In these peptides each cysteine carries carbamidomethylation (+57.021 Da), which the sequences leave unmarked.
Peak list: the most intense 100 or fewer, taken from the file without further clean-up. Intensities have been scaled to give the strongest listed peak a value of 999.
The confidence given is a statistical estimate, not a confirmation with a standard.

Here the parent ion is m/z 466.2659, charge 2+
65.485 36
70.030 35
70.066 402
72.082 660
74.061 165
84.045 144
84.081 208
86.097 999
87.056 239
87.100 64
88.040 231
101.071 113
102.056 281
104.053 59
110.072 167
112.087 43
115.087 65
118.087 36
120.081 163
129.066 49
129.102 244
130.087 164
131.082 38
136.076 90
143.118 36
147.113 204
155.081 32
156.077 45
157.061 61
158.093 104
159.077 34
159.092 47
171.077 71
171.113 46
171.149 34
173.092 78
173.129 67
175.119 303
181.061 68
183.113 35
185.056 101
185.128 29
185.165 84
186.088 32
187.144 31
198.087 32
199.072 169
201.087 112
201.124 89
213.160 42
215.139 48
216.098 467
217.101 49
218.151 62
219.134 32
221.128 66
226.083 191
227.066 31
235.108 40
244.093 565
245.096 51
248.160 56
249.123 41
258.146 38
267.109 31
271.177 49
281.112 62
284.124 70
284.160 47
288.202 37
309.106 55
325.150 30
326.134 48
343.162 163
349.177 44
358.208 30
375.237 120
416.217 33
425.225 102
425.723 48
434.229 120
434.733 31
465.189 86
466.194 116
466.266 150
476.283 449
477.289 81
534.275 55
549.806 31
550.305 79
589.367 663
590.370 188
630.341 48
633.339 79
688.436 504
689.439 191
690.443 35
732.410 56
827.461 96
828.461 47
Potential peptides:
  NEVITSLR 99%
PTMs: none
Elemental formula: C39H70N12O14
Monoisotopic mass: 930.5134 Da
Error: +4.1 ppm
Intensity explained: 60%
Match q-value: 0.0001
Precursor neutral mass: 930.517 Da
Fragment annotation: imm L/I at 86.097, y5 at 589.367, imm V at 72.082, b2 at 244.093, y6 at 688.436, a2 at 216.098, y4 at 476.283, y1 at 175.119, imm E at 102.056, a1 at 87.056, b2-H2O at 226.083, y6 isotope at 689.439, y5 isotope at 590.370, imm T at 74.061, b3 at 343.162, p²⁺ at 466.266, imm E-H2O at 84.045, y3 at 375.237, y1-NH3 at 158.093, int. SL at 201.124, int. VI-CO at 185.165, y4 isotope at 477.289, int. SL-CO at 173.129, imm L/I isotope at 87.100, b2 isotope at 245.096, y2-NH3 at 271.177, a2 isotope at 217.101, b3-NH3 at 326.134, int. IT at 215.139, imm R-NH3 at 112.087, int. VI at 213.160, y2 at 288.202, int. SL-H2O at 183.113, y6 2nd isotope at 690.443, b2-NH3 at 227.066, int. IT-CO at 187.144, y3-NH3 at 358.208, b3-H2O at 325.150

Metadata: Digested with trypsin. The fragments were produced by HCD.